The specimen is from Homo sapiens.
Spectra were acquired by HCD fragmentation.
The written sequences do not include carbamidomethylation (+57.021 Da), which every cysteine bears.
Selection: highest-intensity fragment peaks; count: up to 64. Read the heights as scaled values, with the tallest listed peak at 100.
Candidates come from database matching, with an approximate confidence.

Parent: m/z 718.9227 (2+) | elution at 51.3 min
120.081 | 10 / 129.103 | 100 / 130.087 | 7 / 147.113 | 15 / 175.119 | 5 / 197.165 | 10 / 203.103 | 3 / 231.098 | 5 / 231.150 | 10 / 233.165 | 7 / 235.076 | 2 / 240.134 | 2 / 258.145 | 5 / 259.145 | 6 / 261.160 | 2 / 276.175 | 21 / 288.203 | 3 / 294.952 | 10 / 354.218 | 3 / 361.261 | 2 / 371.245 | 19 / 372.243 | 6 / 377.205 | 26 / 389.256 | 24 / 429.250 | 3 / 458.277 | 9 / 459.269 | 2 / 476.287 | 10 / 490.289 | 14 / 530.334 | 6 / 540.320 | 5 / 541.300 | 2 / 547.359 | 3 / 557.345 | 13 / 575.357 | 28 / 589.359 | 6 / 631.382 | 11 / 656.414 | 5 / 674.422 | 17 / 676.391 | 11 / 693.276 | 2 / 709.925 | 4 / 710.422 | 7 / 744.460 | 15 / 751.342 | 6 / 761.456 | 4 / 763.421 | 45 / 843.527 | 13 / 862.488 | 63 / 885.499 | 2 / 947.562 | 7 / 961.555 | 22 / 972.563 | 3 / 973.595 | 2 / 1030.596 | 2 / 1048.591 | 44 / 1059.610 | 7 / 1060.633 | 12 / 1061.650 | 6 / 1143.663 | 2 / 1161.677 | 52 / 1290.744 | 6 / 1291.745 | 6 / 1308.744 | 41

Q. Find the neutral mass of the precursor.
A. The neutral mass is 1435.831 Da, from (m/z − 1.00728) × 2.

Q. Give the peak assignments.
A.
  129.103 y1-H2O
  862.488 y8
  1161.677 b11
  763.421 y7
  1048.591 y10
  1308.744 y12
  575.357 b5
  377.205 y3
  389.256 b3
  961.555 y9
  276.175 b2
  371.245 b3-H2O
  674.422 b6
  147.113 y1
  490.289 y4
  557.345 b5-H2O
  1060.633 b10
  676.391 y6
  120.081 Imm-F
  476.287 b4
  458.277 b4-H2O
  233.165 int. FL-CO
  947.562 b9
  130.087 y1-NH3
  1291.745 b12 M+1
  259.145 b2-NH3
  1290.744 b12
  589.359 y5
  258.145 y2-H2O
  656.414 b6-H2O
  231.098 int. TE
  761.456 b7
  709.925 p-H2O^2
  547.359 a5
  203.103 int. TE-CO
  261.160 int. FL
  361.261 a3

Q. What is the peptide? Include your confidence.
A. KFLSVVSSVLTEK
Estimated probability: 99%
Runners-up: -

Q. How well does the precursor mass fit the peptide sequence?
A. Referenced to the computed m/z of 718.9216, the error is +1.5 ppm.

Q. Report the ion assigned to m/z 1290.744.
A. m/z 1290.744 is due to b12, that is, the first 12 residues (KFLSVVSSVLTE), charge 1+.

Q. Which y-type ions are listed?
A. y1, y3, y4, y5, y6, y7, y8, y9, y10 and y12.